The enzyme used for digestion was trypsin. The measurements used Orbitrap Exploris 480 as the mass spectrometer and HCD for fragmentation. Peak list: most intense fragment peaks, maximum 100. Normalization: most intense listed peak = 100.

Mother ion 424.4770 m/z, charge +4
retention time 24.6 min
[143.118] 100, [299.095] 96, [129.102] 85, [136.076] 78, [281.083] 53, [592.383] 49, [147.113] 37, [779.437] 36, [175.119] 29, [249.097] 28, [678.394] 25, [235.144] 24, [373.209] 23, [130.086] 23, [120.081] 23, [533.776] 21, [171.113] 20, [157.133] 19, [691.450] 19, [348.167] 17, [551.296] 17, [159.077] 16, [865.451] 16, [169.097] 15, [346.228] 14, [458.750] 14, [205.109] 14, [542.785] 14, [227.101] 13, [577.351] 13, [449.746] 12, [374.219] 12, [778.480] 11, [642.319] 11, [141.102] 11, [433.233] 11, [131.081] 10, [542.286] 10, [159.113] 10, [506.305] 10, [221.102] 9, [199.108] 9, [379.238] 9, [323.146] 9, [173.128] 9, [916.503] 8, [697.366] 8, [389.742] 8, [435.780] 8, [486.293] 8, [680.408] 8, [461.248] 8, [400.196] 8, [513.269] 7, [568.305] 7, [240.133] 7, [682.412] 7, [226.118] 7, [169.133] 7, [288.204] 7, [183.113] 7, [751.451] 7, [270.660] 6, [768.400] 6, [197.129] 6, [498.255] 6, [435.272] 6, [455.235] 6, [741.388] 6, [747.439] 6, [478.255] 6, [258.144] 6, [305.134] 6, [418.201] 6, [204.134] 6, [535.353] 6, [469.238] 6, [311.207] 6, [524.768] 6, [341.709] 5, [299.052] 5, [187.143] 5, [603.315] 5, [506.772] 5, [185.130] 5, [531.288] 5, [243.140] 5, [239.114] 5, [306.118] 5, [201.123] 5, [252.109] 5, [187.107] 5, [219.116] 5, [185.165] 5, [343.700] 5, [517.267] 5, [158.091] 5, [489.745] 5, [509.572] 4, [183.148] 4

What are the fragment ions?
y1: 147.113
y2: 204.134
y4: 455.235
y6: 697.366
y7: 768.400
y8: 865.451
y8++: 433.233
y13+++: 478.255
y1-H2O: 129.102
y1-NH3: 130.086
y2-NH3: 187.107
a2: 235.144
Y immonium: 136.076

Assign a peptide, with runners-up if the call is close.
VYPENKVPALEHNGK
Reliability: almost certain, 99%
Likely also present: AVANHTTAAFIR [z=3] - b2 171.113, y1 175.119, y2 288.204, y3 435.272, y4 506.305, y6 678.394, y7 779.437, y8 916.503